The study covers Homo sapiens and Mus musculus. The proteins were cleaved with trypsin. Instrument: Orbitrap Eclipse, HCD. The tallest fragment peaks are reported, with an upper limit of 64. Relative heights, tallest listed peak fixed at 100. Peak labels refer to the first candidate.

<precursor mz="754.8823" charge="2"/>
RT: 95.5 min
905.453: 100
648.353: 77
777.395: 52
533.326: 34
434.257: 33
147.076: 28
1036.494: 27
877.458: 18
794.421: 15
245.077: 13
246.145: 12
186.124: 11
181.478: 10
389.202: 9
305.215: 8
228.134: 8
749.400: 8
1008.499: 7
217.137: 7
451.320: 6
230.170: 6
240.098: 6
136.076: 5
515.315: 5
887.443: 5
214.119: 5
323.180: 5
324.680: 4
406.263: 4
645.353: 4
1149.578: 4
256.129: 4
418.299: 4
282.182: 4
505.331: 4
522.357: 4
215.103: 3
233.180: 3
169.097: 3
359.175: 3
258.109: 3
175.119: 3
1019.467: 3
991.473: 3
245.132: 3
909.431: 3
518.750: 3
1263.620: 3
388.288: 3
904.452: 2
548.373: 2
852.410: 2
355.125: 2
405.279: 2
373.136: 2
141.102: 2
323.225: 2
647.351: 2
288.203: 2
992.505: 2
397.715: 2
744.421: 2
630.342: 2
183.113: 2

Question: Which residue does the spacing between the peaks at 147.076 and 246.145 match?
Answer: Subtraction gives 99.069, which matches the residue mass of valine (V) (99.068).

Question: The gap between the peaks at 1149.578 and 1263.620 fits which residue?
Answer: Peak-to-peak difference 114.042; matches asparagine (N), residue mass 114.043.

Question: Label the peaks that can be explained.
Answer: [(147.076, "y1"), (246.145, "y2"), (434.257, "b1"), (533.326, "b2"), (648.353, "b3"), (777.395, "b4"), (905.453, "b5"), (1036.494, "b6"), (1149.578, "b7"), (1263.620, "b8"), (228.134, "y2-H2O"), (515.315, "b2-H2O"), (630.342, "b3-H2O"), (887.443, "b5-H2O"), (1019.467, "b6-NH3"), (406.263, "a1"), (505.331, "a2"), (749.400, "a4"), (877.458, "a5"), (1008.499, "a6"), (186.124, "int NV-CO"), (214.119, "int NV"), (215.103, "int VD"), (217.137, "int ML-CO"), (240.098, "int EQ-H2O"), (245.077, "int DE"), (245.132, "int ML"), (258.109, "int EQ"), (355.125, "int DEQ-H2O"), (359.175, "int MLN"), (373.136, "int DEQ"), (305.215, "tag ion")]

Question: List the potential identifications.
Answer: (tmtpro)-EVDEQMLNVQ (high, 99%)

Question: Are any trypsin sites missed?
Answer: Zero.

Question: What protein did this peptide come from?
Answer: Tubulin beta-4B chain (TUBB4B, P68371, Homo sapiens), residues 325 to 334; it is shared, with other genes numbering 3.